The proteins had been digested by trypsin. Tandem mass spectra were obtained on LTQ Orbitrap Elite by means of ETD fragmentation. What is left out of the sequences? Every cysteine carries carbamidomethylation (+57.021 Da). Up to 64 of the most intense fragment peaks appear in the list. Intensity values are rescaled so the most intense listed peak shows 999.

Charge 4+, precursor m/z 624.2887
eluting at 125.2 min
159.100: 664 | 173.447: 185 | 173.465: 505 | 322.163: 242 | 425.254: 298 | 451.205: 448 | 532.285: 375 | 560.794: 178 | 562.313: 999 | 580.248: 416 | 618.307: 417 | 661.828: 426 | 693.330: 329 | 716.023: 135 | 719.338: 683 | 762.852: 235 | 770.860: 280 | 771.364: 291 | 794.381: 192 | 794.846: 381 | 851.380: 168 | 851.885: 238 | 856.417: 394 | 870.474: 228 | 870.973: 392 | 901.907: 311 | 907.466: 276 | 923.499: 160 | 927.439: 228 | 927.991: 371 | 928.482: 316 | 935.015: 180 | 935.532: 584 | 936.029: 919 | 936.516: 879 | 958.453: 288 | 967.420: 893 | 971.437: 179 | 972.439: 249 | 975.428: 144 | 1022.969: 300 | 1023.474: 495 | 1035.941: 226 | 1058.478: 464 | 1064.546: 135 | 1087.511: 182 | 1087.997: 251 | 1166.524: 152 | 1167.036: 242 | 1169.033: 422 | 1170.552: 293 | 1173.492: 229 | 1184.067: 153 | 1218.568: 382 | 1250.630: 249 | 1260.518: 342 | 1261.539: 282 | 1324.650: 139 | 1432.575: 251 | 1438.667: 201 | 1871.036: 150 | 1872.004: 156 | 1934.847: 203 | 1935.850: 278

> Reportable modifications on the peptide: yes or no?
No, none to report.

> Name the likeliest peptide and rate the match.
FLFHMYDSDSDGRITLEEYR
Chance of being right: 99%

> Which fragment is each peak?
  562.313 c4
  967.420 z16 2+
  719.338 z12 2+
  159.100 z1
  1023.474 c17 2+ 13C
  1058.478 c8
  451.205 z3
  661.828 z11 2+
  1169.033 c19 2+
  618.307 z10 2+
  580.248 z4
  856.417 c6
  794.846 c13 2+
  532.285 z8 2+
  1260.518 c10
  693.330 z5
  901.907 c15 2+
  1022.969 c17 2+
  425.254 c3
  958.453 c16 2+
  1935.850 z16+H 13C
  907.466 z7
  1432.575 c12
  322.163 z2
  851.885 c14 2+ 13C
  762.852 z13 2+
  1173.492 c9
  1035.941 z17 2+
  1934.847 z16+H
  794.381 z6
  1087.511 c18 2+
  971.437 c7
  560.794 z9 2+
  851.380 c14 2+

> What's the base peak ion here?
The ion observed at m/z 562.313 is c4. It represents the first 4 residues (FLFH), charge 1+.

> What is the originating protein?
Calcineurin B homologous protein 3 (Tesc, Q9JKL5), residues 117 to 136.

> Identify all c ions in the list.
c3, c4, c6, c7, c8, c9, c10, c12, c13, c14, c15, c16, c17, c18 and c19.